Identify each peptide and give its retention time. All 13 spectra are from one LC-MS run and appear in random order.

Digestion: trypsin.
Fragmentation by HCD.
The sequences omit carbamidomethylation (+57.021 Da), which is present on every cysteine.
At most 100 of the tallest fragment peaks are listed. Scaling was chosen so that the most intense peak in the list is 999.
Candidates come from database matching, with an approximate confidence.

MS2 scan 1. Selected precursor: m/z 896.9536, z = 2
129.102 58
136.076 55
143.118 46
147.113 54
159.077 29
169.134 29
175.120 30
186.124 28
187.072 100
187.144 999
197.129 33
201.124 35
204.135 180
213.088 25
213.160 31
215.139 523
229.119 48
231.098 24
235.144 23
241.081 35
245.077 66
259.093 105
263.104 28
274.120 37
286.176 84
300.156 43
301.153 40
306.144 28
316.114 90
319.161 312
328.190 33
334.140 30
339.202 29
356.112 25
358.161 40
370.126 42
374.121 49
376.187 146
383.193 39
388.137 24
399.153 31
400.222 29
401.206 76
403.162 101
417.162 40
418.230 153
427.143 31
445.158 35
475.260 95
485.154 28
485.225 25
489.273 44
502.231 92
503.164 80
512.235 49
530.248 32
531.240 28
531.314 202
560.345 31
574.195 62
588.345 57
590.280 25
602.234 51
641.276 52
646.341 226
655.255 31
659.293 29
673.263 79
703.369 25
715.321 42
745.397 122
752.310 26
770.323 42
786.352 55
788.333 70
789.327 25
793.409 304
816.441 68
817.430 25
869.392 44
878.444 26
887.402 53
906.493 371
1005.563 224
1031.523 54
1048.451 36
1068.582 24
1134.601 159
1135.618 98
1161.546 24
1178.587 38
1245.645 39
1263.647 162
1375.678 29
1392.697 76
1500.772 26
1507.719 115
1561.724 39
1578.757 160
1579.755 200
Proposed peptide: TLADEEEVLFDLVDGK
Chance of being right: 0.90
Not ruled out: none
Annotated peaks: {"y1 +K": 147.113, "y2 +G": 204.135, "y3 +D": 319.161, "y4 +V": 418.230, "y5 +L": 531.314, "y6 +D": 646.341, "y7 +F": 793.409, "y8 +L": 906.493, "y9 +V": 1005.563, "y10 +E": 1134.601, "y11 +E": 1263.647, "y12 +E": 1392.697, "y13 +D": 1507.719, "y14 +A": 1578.757, "b2 +TL": 215.139, "b3 +A": 286.176, "b4 +D": 401.206, "b5 +E": 530.248, "b6 +E": 659.293, "b7 +E": 788.333, "b8 +V": 887.402, "y1-H2O": 129.102, "y2-H2O": 186.124, "y3-H2O": 301.153, "y4-H2O": 400.222, "y11-H2O": 1245.645, "y14-NH3": 1561.724, "b2-H2O": 197.129, "b4-H2O": 383.193, "b5-H2O": 512.235, "b6-H2O": 641.276, "b7-H2O": 770.323, "b8-H2O": 869.392, "a2": 187.144, "internal-AD-CO": 159.077, "internal-AD": 187.072, "internal-EV-CO": 201.124, "internal-VL": 213.160, "internal-EV": 229.119, "internal-EE-CO": 231.098, "internal-EE-H2O": 241.081, "internal-DE": 245.077, "internal-EE": 259.093, "internal-FD": 263.104, "internal-LAD": 300.156, "internal-ADE": 316.114, "internal-DLV": 328.190, "internal-DEE-H2O": 356.112, "internal-EEV": 358.161, "internal-EEE-H2O": 370.126, "internal-DEE": 374.121, "internal-LFD": 376.187, "internal-EEE": 388.137, "internal-ADEE": 445.158, "internal-VLFD": 475.260, "internal-EVLF": 489.273, "internal-DEEE": 503.164, "y14 iso1": 1579.755}
Eluted at 88.7 min

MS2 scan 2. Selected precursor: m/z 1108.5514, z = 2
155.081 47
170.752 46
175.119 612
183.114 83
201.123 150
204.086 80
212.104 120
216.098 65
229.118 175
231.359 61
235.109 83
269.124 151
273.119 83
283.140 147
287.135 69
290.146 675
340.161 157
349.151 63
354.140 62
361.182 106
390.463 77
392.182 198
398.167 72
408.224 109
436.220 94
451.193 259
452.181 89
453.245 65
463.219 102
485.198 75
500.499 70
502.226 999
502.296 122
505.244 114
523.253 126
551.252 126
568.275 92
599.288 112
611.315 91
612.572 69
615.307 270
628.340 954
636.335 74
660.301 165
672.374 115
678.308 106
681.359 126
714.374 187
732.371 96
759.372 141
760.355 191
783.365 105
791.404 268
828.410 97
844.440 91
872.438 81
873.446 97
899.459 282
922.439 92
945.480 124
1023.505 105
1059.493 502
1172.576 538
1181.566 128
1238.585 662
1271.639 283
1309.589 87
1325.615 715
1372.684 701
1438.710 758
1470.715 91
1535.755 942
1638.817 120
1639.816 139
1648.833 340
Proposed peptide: VEGPNALYTVLCGQVLPDDR
Chance of being right: 0.90
Not ruled out: none
Annotated peaks: {"y1 +R": 175.119, "y2 +D": 290.146, "y4 +PD": 502.226, "y5 +L": 615.307, "y6 +V": 714.374, "y8 +GQ": 899.459, "y9 +C": 1059.493, "y10 +L": 1172.576, "y11 +V": 1271.639, "y11²⁺": 636.335, "y12 +T": 1372.684, "y13 +Y": 1535.755, "y14 +L": 1648.833, "b2 +VE": 229.118, "b6": 568.275, "b7 +L": 681.359, "b9 +YT": 945.480, "y2-NH3": 273.119, "y4-NH3": 485.198, "y13-H2O²⁺": 759.372, "b6-NH3": 551.252, "a2": 201.123, "internal-GP": 155.081, "internal-PN": 212.104, "internal-GPN": 269.124, "internal-PNA": 283.140, "internal-GPNA": 340.161, "internal-EGPN": 398.167}
Likely interfering peptide: DLYANTVLSGGTTMYPGIADR/2 at m/z 1108.04, with y3 361.182, b3 392.182, b4 463.219, y6 628.340, b6 678.308, y7 791.404, y11 1181.566, y12 1238.585, y13 1325.615, y14 1438.710, y16 1638.817
Eluted at 71.0 min

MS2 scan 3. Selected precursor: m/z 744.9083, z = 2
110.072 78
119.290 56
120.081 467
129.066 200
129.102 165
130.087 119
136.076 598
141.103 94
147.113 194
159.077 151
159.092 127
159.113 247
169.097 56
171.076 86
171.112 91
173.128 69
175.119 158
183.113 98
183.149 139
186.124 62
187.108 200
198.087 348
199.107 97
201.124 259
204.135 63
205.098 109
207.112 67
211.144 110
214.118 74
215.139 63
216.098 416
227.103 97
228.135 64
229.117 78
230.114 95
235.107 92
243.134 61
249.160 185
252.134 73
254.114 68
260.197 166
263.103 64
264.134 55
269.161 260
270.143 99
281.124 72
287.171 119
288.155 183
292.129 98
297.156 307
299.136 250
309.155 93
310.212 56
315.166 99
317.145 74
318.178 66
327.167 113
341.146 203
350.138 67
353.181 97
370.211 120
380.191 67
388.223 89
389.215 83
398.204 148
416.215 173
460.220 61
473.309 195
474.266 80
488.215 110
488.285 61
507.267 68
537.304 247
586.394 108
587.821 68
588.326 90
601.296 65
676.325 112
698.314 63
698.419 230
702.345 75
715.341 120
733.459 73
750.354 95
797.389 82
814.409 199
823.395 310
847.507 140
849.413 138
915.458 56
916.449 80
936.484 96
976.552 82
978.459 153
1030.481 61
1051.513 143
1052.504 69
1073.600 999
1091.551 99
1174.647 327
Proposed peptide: GASVTPENFLNVLK
Chance of being right: 0.99
Not ruled out: none
Annotated peaks: {"y1 +K": 147.113, "y2 +L": 260.197, "y4 +NV": 473.309, "y5 +L": 586.394, "y6 +F": 733.459, "y7 +N": 847.507, "y8 +E": 976.552, "y9 +P": 1073.600, "y9²⁺": 537.304, "y10 +T": 1174.647, "b2 +GA": 129.066, "b3 +S": 216.098, "b4 +V": 315.166, "b5 +T": 416.215, "y1-H2O": 129.102, "y1-NH3": 130.087, "b3-H2O": 198.087, "b4-H2O": 297.156, "b5-H2O": 398.204, "a4": 287.171, "internal-SVT-H2O": 270.143, "internal-SVT": 288.155, "internal-PEN": 341.146, "internal-PENF": 488.215, "internal-PENFL": 601.296, "internal-PENFLN": 715.341, "Imm-F": 120.081}
Likely interfering peptide: WNTENQLGTVIEVNEQFGR/3 at m/z 745.37, with y1 175.119, y4 507.267, y6 750.354, y8 978.459, y9 1091.551
Eluted at 66.3 min

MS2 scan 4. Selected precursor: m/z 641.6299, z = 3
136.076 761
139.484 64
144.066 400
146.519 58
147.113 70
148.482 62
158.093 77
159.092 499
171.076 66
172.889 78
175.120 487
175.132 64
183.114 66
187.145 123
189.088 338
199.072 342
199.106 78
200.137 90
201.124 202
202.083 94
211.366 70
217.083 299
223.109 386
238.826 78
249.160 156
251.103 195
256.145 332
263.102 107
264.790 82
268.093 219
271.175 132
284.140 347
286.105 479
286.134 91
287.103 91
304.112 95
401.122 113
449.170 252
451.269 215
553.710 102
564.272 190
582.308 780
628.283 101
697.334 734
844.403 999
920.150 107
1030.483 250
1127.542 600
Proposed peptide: DTSYISEPWFDMYLR
Chance of being right: 0.99
Not ruled out: none
Annotated peaks: {"y1 +R": 175.120, "y3 +YL": 451.269, "y4 +M": 582.308, "y5 +D": 697.334, "y6 +F": 844.403, "y7 +W": 1030.483, "y8 +P": 1127.542, "y8²⁺": 564.272, "b2 +DT": 217.083, "b3 +S": 304.112, "y1-NH3": 158.093, "y2-NH3": 271.175, "b2-H2O": 199.072, "b3-H2O": 286.105, "b4-H2O": 449.170, "a2": 189.088, "internal-IS-H2O": 183.114, "internal-IS": 201.124, "internal-SY-CO": 223.109, "internal-SY": 251.103, "internal-PW-CO": 256.145, "internal-FD": 263.102, "internal-PW": 284.140, "Imm-Y": 136.076, "Imm-W": 159.092}
Eluted at 82.4 min

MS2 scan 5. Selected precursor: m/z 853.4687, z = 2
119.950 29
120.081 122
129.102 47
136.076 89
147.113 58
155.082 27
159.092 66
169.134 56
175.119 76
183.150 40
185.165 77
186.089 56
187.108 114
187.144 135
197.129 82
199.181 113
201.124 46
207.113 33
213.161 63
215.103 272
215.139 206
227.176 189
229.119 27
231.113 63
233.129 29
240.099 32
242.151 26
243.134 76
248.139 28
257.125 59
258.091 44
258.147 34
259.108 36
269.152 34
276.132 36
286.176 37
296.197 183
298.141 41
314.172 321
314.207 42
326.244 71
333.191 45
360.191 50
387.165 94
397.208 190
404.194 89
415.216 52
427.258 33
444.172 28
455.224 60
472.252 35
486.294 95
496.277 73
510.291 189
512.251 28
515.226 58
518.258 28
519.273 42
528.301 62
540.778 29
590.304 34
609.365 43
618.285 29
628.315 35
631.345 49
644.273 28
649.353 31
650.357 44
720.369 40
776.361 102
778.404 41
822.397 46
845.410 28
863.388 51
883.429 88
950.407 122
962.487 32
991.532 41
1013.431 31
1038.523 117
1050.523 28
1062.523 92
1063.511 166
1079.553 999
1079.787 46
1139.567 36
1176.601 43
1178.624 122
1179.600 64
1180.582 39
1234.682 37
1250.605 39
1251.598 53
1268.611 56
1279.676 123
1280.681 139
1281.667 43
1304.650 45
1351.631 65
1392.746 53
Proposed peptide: DVVITVPVYFTPAER
Chance of being right: 0.90
Not ruled out: none
Annotated peaks: {"y1 +R": 175.119, "y4 +PAE": 472.252, "y6 +FT": 720.369, "y7 +Y": 883.429, "y9 +PV": 1079.553, "y10 +V": 1178.624, "y11 +T": 1279.676, "y12 +I": 1392.746, "b2 +DV": 215.103, "b3 +V": 314.172, "b4 +I": 427.258, "b5 +T": 528.301, "b11": 1234.682, "y4-NH3": 455.224, "y9-NH3": 1062.523, "b5-H2O": 510.291, "b6-H2O": 609.365, "a2": 187.108, "a3": 286.176, "internal-VPV": 296.197, "internal-PAE": 298.141, "internal-VIT": 314.207, "internal-PVY": 360.191, "Imm-F": 120.081, "Imm-Y": 136.076, "y11 iso1": 1280.681}
Eluted at 67.2 min

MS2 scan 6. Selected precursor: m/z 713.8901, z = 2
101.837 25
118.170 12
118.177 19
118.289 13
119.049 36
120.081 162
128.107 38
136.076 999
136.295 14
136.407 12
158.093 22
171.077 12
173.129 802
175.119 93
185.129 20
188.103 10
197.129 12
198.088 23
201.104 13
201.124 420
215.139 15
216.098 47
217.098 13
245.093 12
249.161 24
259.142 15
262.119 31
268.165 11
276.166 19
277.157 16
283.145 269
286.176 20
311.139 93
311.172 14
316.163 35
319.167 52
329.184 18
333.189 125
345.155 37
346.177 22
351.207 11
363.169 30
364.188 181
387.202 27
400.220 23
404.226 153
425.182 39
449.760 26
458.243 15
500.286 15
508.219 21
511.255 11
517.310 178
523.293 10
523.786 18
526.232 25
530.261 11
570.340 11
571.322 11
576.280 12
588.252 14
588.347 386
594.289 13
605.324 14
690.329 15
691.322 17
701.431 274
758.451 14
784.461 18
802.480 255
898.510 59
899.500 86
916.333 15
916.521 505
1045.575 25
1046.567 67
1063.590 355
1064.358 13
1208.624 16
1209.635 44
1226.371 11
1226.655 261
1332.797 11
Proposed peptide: SIYFNTLALAGTR
Chance of being right: 0.99
Not ruled out: none
Annotated peaks: {"y1 +R": 175.119, "y2 +T": 276.166, "y3 +G": 333.189, "y4 +A": 404.226, "y5 +L": 517.310, "y6 +A": 588.347, "y7 +L": 701.431, "y8 +T": 802.480, "y9 +N": 916.521, "y10 +F": 1063.590, "y11 +Y": 1226.655, "b2 +SI": 201.124, "b3 +Y": 364.188, "b4 +F": 511.255, "y1-NH3": 158.093, "y2-NH3": 259.142, "y3-NH3": 316.163, "y4-NH3": 387.202, "y5-NH3": 500.286, "y6-H2O": 570.340, "y6-NH3": 571.322, "y8-H2O": 784.461, "y9-H2O": 898.510, "y9-NH3": 899.500, "y9-H2O²⁺": 449.760, "y10-H2O": 1045.575, "y10-NH3": 1046.567, "y10-H2O²⁺": 523.293, "y10-NH3²⁺": 523.786, "y11-NH3": 1209.635, "b3-H2O": 346.177, "a2": 173.129, "internal-LA": 185.129, "internal-NT-CO": 188.103, "internal-TL-H2O": 197.129, "internal-NT-H2O": 198.088, "internal-TL": 215.139, "internal-NT": 216.098, "internal-IY-CO": 249.161, "internal-FN": 262.119, "internal-TLA-H2O": 268.165, "internal-IY": 277.157, "internal-YF-CO": 283.145, "internal-TLA": 286.176, "internal-YF": 311.139, "internal-NTL-H2O": 311.172, "internal-NTL": 329.184, "internal-FNT-H2O": 345.155, "internal-FNT": 363.169, "internal-NTLA": 400.220, "internal-YFN": 425.182, "internal-YFNT": 526.232, "Imm-F": 120.081, "Imm-Y": 136.076}
Eluted at 57.9 min

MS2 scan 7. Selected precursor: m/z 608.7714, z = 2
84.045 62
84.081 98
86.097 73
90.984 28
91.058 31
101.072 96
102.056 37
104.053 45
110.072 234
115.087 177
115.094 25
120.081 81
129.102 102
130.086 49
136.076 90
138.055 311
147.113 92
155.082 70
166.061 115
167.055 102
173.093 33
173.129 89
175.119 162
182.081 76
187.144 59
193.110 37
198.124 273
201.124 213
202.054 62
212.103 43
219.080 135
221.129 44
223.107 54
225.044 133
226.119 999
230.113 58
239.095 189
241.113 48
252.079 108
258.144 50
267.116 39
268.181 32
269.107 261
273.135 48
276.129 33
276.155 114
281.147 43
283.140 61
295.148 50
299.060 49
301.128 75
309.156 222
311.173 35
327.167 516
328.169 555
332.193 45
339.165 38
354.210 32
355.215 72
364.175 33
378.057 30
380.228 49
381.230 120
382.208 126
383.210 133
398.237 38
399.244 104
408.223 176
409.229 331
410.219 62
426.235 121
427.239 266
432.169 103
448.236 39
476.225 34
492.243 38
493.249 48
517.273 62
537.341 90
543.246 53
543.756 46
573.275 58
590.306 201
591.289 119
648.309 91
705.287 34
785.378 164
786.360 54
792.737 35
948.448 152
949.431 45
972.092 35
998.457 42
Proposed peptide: MHYHMINDR
Chance of being right: 0.99
Not ruled out: none
Annotated peaks: {"y1 +R": 175.119, "y4 +IND": 517.273, "y5 +M": 648.309, "y6 +H": 785.378, "y7 +Y": 948.448, "y8²⁺ +H": 543.246, "b2 +MH": 269.107, "b3 +Y": 432.169, "a2": 241.113, "Imm-L/I": 86.097, "Imm-M": 104.053, "Imm-H": 110.072, "Imm-Y": 136.076}
Eluted at 15.1 min

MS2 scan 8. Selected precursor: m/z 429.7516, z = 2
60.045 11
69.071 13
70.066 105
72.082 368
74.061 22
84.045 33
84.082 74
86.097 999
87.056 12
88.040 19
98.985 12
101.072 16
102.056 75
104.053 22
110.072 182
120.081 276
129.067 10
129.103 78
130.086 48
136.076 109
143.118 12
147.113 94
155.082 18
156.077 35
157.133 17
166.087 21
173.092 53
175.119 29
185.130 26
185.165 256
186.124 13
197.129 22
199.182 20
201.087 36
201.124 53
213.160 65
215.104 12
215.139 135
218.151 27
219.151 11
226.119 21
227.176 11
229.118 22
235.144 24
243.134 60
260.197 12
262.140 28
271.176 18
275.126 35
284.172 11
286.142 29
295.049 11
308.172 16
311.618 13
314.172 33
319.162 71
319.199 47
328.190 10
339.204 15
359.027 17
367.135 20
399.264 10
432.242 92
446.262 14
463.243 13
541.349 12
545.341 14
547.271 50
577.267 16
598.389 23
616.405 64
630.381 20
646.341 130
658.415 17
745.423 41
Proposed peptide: LVVDIGDK
Chance of being right: 0.99
Not ruled out: none
Annotated peaks: {"y1 +K": 147.113, "y2 +D": 262.140, "y3 +G": 319.162, "y4 +I": 432.242, "y5 +D": 547.271, "y6 +V": 646.341, "b2 +LV": 213.160, "y1-H2O": 129.103, "y1-NH3": 130.086, "a2": 185.165, "internal-DI-CO": 201.124, "internal-VD": 215.104, "internal-DI": 229.118, "internal-DIG": 286.142, "internal-VVD": 314.172, "internal-VDI": 328.190, "Imm-V": 72.082, "Imm-K-NH3": 84.082, "Imm-L/I": 86.097, "Imm-D": 88.040}
Eluted at 30.8 min

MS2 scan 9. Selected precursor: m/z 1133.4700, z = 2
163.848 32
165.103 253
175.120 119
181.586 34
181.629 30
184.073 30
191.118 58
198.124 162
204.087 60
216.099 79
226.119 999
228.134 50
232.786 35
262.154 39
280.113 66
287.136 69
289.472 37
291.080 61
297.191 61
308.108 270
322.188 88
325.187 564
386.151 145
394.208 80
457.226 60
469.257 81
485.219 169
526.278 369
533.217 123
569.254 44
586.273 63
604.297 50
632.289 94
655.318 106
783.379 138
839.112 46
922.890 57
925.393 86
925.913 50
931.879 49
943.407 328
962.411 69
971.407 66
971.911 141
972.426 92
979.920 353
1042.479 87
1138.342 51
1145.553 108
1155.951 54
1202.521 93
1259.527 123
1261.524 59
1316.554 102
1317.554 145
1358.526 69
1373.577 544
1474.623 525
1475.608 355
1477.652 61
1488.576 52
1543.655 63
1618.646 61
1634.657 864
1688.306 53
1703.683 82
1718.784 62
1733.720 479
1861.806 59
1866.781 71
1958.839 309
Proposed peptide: FCPQVCTGGGCVCQEGFFR
Chance of being right: 0.99
Not ruled out: none
Annotated peaks: {"y1 +R": 175.120, "y2 +F": 322.188, "y3 +F": 469.257, "y4 +G": 526.278, "y5 +E": 655.318, "y6 +Q": 783.379, "y7 +C": 943.407, "y8 +V": 1042.479, "y9 +C": 1202.521, "y10 +G": 1259.527, "y11 +G": 1316.554, "y12 +G": 1373.577, "y13 +T": 1474.623, "y14 +C": 1634.657, "y15 +V": 1733.720, "y17 +PQ": 1958.839, "y17²⁺": 979.920, "b2 +FC": 308.108, "b4 +PQ": 533.217, "b5 +V": 632.289, "y7-H2O": 925.393, "y16-NH3²⁺": 922.890, "y17-NH3²⁺": 971.407, "a2": 280.113, "a5": 604.297, "internal-PQ-CO": 198.124, "internal-TGG": 216.099, "internal-PQ": 226.119, "internal-QV": 228.134, "internal-PQV": 325.187, "internal-CPQ": 386.151, "internal-CPQV": 485.219, "y17-NH3²⁺ iso1": 971.911, "y11 iso1": 1317.554}
Eluted at 51.3 min

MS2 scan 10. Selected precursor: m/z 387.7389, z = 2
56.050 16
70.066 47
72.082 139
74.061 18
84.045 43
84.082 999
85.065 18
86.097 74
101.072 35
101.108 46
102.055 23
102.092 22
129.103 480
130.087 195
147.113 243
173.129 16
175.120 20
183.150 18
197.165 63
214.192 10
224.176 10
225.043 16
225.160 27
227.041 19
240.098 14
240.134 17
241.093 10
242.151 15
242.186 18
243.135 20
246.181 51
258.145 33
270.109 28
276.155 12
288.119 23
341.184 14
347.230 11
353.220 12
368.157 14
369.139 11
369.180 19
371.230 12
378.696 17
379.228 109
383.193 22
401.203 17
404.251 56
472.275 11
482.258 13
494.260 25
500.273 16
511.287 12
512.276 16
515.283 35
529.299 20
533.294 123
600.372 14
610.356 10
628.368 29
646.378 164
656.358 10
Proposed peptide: KLEGTVK
Chance of being right: 0.99
Not ruled out: none
Annotated peaks: {"y1 +K": 147.113, "y2 +V": 246.181, "y3 +T": 347.230, "y4 +G": 404.251, "y5 +E": 533.294, "y6 +L": 646.378, "b2 +KL": 242.186, "b3 +E": 371.230, "b5 +GT": 529.299, "b6 +V": 628.368, "y1-H2O": 129.103, "y1-NH3": 130.087, "y5-H2O": 515.283, "y5-H2O²⁺": 258.145, "b2-H2O": 224.176, "b2-NH3": 225.160, "b3-H2O": 353.220, "b5-H2O": 511.287, "b5-NH3": 512.276, "b6-H2O": 610.356, "a1": 101.108, "a2": 214.192, "a6": 600.372, "prec-NH3²⁺": 379.228, "internal-EGT-H2O": 270.109, "internal-EGT": 288.119, "internal-LEGT": 401.203, "Imm-V": 72.082, "Imm-T": 74.061, "Imm-E-H2O": 84.045, "Imm-K-NH3": 84.082, "Imm-L/I": 86.097, "Imm-E": 102.055}
Eluted at 7.1 min

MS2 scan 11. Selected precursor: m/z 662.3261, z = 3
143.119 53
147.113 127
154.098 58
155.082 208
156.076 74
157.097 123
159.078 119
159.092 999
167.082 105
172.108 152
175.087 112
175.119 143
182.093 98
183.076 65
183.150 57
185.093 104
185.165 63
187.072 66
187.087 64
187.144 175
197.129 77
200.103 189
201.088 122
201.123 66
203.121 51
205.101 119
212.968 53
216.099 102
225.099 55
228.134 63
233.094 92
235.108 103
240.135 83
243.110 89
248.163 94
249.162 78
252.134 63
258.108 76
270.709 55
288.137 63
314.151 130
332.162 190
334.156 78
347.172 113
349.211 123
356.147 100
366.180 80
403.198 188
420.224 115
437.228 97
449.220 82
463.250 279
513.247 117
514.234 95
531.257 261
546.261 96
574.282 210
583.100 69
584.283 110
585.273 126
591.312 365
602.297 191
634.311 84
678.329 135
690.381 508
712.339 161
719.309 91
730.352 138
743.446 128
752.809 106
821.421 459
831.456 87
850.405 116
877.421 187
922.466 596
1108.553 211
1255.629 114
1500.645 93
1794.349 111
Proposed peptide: QAPSFAQFWTMVQNTTK
Chance of being right: 0.99
Not ruled out: none
Annotated peaks: {"y1 +K": 147.113, "y2 +T": 248.163, "y3 +T": 349.211, "y4 +N": 463.250, "y5 +Q": 591.312, "y6 +V": 690.381, "y7 +M": 821.421, "y8 +T": 922.466, "y9 +W": 1108.553, "y10 +F": 1255.629, "b2 +QA": 200.103, "b5 +PSF": 531.257, "b6 +A": 602.297, "b7 +Q": 730.352, "b8 +F": 877.421, "y5-NH3": 574.282, "y9-NH3²⁺": 546.261, "b2-H2O": 182.093, "b2-NH3": 183.076, "b4-H2O": 366.180, "b5-H2O": 513.247, "b5-NH3": 514.234, "b6-H2O": 584.283, "b6-NH3": 585.273, "b7-H2O": 712.339, "a2": 172.108, "internal-PS-CO": 157.097, "internal-PS-H2O": 167.082, "internal-PS": 185.093, "internal-TM-CO": 205.101, "internal-NT": 216.099, "internal-VQ": 228.134, "internal-TM": 233.094, "internal-SF": 235.108, "internal-QN": 243.110, "internal-WT": 288.137, "internal-PSF-H2O": 314.151, "internal-PSF": 332.162, "internal-FW": 334.156, "internal-FAQ": 347.172, "internal-APSF": 403.198, "internal-PSFAQF": 678.329, "Imm-W": 159.092}
Eluted at 82.2 min

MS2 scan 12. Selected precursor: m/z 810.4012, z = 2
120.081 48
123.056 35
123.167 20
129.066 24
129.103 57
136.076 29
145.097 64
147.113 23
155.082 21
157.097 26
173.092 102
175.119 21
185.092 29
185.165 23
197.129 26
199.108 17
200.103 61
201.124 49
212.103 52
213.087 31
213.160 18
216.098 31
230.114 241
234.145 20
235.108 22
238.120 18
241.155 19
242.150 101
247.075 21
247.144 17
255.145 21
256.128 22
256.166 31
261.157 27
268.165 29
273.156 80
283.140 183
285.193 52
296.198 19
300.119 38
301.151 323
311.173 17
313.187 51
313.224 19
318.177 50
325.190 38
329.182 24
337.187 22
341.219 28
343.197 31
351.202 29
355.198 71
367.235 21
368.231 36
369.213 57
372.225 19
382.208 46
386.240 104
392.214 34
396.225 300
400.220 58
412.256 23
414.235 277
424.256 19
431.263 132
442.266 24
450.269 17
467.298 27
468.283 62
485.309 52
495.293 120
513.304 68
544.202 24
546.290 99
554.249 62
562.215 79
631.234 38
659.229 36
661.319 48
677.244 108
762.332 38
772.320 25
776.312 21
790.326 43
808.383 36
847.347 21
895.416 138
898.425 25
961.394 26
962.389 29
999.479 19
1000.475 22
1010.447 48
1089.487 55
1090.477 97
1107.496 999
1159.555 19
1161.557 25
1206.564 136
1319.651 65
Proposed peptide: TAGALVPDSFDDLGNK
Chance of being right: 0.99
Not ruled out: none
Annotated peaks: {"y1 +K": 147.113, "y2 +N": 261.157, "y3 +G": 318.177, "y4 +L": 431.263, "y5 +D": 546.290, "y6 +D": 661.319, "y7 +F": 808.383, "y8 +S": 895.416, "y9 +D": 1010.447, "y10 +P": 1107.496, "y10²⁺": 554.249, "y11 +V": 1206.564, "y12 +L": 1319.651, "b2 +TA": 173.092, "b3 +G": 230.114, "b4 +A": 301.151, "b5 +L": 414.235, "b6 +V": 513.304, "y1-H2O": 129.103, "y10-H2O": 1089.487, "y10-NH3": 1090.477, "b2-H2O": 155.082, "b3-H2O": 212.103, "b4-H2O": 283.140, "b5-H2O": 396.225, "b6-H2O": 495.293, "a2": 145.097, "a4": 273.156, "a5": 386.240, "a6": 485.309, "internal-AG": 129.066, "internal-PD-CO": 185.092, "internal-LV-CO": 185.165, "internal-VP": 197.129, "internal-AGA": 200.103, "internal-PD": 213.087, "internal-LV": 213.160, "internal-SF": 235.108, "internal-GAL": 242.150, "internal-PDS": 300.119, "internal-AGAL": 313.187, "internal-GALV": 341.219, "internal-PDSFD": 562.215, "internal-PDSFDD": 677.244, "Imm-F": 120.081}
Eluted at 51.1 min

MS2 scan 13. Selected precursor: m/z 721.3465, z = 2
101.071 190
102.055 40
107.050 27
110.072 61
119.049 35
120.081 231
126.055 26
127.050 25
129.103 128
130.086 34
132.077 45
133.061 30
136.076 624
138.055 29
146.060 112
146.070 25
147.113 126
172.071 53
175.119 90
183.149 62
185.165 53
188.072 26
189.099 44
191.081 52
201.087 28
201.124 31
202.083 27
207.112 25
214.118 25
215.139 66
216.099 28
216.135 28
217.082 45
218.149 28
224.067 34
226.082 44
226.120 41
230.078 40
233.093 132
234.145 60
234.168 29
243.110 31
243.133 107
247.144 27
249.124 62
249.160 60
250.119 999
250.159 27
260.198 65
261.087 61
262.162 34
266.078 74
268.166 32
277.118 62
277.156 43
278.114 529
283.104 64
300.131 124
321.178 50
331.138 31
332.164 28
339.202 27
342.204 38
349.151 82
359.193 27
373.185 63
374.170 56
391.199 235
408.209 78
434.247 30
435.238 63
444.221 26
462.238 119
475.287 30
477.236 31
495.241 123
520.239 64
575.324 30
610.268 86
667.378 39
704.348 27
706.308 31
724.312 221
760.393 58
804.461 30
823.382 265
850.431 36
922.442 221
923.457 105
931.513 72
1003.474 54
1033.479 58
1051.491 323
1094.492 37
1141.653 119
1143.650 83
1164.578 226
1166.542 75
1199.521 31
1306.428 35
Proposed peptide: NYIEVVNDSSSSK
Chance of being right: 0.99
Not ruled out: none
Annotated peaks: {"y1 +K": 147.113, "y2 +S": 234.145, "y3 +S": 321.178, "y4 +S": 408.209, "y5 +S": 495.241, "y6 +D": 610.268, "y7 +N": 724.312, "y8 +V": 823.382, "y9 +V": 922.442, "y10 +E": 1051.491, "y11 +I": 1164.578, "b2 +NY": 278.114, "b3 +I": 391.199, "b4 +E": 520.239, "y1-H2O": 129.103, "y1-NH3": 130.086, "y2-H2O": 216.135, "y5-H2O": 477.236, "y7-H2O": 706.308, "y10-H2O": 1033.479, "b2-NH3": 261.087, "b3-H2O": 373.185, "b3-NH3": 374.170, "a2": 250.119, "internal-ND-CO": 202.083, "internal-VN": 214.118, "internal-IE-CO": 215.139, "internal-ND": 230.078, "internal-IE": 243.133, "internal-YI-CO": 249.160, "internal-YI": 277.156, "internal-IEV": 342.204, "Imm-E": 102.055, "Imm-Y": 136.076}
Eluted at 29.3 min